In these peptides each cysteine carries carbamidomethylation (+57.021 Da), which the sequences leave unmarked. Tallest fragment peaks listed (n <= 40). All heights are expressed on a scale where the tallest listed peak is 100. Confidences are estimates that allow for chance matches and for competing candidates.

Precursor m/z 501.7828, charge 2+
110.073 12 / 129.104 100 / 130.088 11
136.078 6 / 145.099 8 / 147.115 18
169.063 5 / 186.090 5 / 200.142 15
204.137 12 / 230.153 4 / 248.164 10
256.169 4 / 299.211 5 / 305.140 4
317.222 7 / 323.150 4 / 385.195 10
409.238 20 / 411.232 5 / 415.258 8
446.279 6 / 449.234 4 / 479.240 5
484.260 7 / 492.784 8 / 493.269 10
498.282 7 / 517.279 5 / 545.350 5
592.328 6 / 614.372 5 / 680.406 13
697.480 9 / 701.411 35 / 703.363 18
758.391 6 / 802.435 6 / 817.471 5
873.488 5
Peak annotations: 110.073 -> imm. H, 129.104 -> y(1)-H2O, 130.088 -> y(1)-NH3, 136.078 -> imm. Y, 147.115 -> y(1), 169.063 -> b(2)-NH3, 186.090 -> b(2), 230.153 -> y(2)-H2O, 248.164 -> y(2), 305.140 -> b(3)-H2O, 323.150 -> b(3), 409.238 -> y(7) 2+, 411.232 -> y(3), 479.240 -> b(5), 493.269 -> p-NH3 2+, 592.328 -> b(6), 680.406 -> y(6), 817.471 -> y(7)
Likeliest peptide: ANHGVLYTK
Reliability: 90%
Formula: C45H71N13O13; Explained intensity: 56%; Backbone bonds with an ion: 6 of 8; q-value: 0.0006; Peptide ends: one end was not made by the enzyme; Residues whose order the peaks leave open: A1-N2, G4-V5

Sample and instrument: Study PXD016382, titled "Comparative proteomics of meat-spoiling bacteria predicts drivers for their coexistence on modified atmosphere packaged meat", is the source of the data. Recorded for this sample: material: bacterial cells; medium: meat simulation medium; time: exponential growth phase. Peptides were produced with trypsin as the protease. Tandem mass spectra were obtained on Q Exactive HF-X by means of HCD fragmentation.